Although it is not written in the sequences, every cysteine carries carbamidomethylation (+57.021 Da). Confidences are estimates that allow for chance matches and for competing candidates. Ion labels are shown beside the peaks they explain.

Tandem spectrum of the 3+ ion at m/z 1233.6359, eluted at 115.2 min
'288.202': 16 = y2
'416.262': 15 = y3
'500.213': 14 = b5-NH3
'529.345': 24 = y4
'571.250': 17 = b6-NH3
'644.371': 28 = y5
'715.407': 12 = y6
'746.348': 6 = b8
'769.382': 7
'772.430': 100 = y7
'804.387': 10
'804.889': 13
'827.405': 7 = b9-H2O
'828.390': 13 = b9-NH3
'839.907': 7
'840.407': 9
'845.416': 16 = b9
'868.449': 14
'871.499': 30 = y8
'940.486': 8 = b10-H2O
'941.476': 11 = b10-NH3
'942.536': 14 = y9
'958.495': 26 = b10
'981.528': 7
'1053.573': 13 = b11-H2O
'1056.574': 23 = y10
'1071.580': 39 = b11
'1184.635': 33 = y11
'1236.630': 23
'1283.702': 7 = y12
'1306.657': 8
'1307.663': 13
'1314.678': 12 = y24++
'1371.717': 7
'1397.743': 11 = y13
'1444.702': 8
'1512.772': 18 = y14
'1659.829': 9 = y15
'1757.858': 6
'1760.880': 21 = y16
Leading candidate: QYGPAASAVILPQLTSQNVTFDNVQNAVGADLQIR
ID confidence: 0.90
Theoretical neutral mass: 3697.9064 Da
Bonds covered: 19 of 34
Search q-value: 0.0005
Protein: Formate-dependent phosphoribosylglycinamide formyltransferase (purT, Q8XCJ9)
Protein's organism: Escherichia coli
Measured neutral mass: 3697.886 Da

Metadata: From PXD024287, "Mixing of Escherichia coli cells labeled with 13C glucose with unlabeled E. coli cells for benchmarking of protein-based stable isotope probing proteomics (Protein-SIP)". The sample is from Escherichia coli. Enzymatic digestion was performed using trypsin. Setup: Q Exactive Plus, HCD.